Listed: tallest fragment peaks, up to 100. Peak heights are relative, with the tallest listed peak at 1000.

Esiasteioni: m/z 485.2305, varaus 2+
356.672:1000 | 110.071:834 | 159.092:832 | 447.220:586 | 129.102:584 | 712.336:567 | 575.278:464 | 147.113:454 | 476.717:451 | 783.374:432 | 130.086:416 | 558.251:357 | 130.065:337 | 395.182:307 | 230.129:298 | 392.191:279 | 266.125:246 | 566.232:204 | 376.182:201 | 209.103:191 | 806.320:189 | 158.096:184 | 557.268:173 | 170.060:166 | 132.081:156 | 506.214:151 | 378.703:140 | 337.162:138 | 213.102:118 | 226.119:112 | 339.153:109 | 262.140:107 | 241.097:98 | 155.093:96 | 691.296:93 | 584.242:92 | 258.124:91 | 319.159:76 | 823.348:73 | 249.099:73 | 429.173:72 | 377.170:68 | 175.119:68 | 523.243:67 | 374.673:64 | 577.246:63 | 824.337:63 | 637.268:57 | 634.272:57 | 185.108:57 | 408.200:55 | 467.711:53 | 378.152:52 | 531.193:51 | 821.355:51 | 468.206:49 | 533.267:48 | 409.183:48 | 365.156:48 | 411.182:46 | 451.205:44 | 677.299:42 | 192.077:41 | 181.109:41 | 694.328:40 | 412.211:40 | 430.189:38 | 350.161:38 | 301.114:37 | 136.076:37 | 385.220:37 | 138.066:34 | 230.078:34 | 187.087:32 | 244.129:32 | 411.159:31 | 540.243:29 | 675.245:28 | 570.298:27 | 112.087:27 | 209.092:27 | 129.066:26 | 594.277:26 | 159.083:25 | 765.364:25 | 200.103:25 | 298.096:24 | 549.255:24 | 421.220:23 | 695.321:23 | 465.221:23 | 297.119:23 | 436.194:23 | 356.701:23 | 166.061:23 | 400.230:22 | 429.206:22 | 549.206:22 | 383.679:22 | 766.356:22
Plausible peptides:
1. WAHQAGGDK, 99%
Mods: none | Monoisotopic mass: 968.4464 Da | Precursor mass error: +0.0 ppm | Backbone bonds with an ion: 8 of 8 | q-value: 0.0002 | Precursor neutral mass: 968.446 Da | Specificity: one end was not made by the enzyme | Order not shown by the fragments: none
Peaks accounted for: 110.071 Imm-H, 129.066 internal AG, 129.102 y1-H2O, 130.086 y1-NH3, 147.113 y1, 159.092 Imm-W, 181.109 internal AH-CO, 200.103 internal QA, 209.103 internal AH, 230.078 internal GGD, 230.129 a2, 244.129 y2-H2O, 258.124 b2, 262.140 y2, 266.125 internal HQ, 301.114 internal AGGD, 319.159 y3, 337.162 internal AHQ, 356.672 y7++, 376.182 y4, 377.170 b3-H2O, 383.679 y8-NH3++, 392.191 y8++, 395.182 b3, 408.200 internal AHQA, 429.206 y5-H2O, 430.189 y5-NH3, 447.220 y5, 476.717 prec-NH3++, 506.214 b4-NH3, 523.243 b4, 557.268 y6-H2O, 558.251 y6-NH3, 575.278 y6, 577.246 b5-NH3, 594.277 b5, 634.272 b6-NH3, 691.296 b7-NH3, 694.328 y7-H2O, 712.336 y7, 765.364 y8-H2O, 783.374 y8, 806.320 b8-NH3, 823.348 b8

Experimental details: Enzyme used for proteolysis: trypsin. Instrument used: Orbitrap Exploris 480. Fragmentation used: HCD.